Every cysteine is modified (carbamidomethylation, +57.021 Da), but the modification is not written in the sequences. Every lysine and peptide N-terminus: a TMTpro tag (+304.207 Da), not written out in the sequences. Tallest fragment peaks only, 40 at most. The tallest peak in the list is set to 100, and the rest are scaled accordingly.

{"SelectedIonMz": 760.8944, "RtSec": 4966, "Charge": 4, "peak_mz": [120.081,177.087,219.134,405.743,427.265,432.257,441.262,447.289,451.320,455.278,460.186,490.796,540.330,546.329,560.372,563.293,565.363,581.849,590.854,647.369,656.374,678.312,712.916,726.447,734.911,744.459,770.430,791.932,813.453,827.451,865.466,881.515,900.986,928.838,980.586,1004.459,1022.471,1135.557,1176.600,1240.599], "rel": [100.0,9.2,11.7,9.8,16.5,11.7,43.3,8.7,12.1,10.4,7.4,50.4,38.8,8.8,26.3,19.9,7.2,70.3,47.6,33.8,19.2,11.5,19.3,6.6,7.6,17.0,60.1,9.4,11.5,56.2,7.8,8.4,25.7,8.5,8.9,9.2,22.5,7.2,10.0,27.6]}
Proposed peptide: AALPSHVVTMLDNFPTNLHPM[Oxidation]SQLS
Confidence: moderate
Alternatives: AALPSHVVTMLDNFPTNLHP[Oxidation]MSQLS, very low
Positional isomers that this scan does not fully resolve.
Source protein: Citrate synthase, mitochondrial (Cs, Q9CZU6)
Organism: Mus musculus
Annotation, taking the likeliest candidate: 120.081 Imm-F | 219.134 y2 | 432.257 b6-H2O++ | 441.262 b6++ | 447.289 b2 | 460.186 internal-PM[Oxidation]SQ | 490.796 b7++ | 540.330 b8++ | 560.372 b3 | 563.293 internal-PTNLH | 581.849 b9-H2O++ | 590.854 b9++ | 647.369 b10-H2O++ | 656.374 b10++ | 678.312 y6 | 712.916 b11++ | 726.447 b5-H2O | 744.459 b5 | 770.430 b12++ | 827.451 b13++ | 881.515 b6 | 900.986 b14++ | 980.586 b7 | 1022.471 y18-NH3++ | 1176.600 y11-CH4SO | 1240.599 y11

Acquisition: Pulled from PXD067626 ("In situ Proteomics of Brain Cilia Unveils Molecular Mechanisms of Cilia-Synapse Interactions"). Species sampled: Mus musculus. Sample conditions: extract: streptavidin-enriched biotinylated proteins; fraction: fraction 11. The protease used was trypsin. Peptides were fragmented with HCD.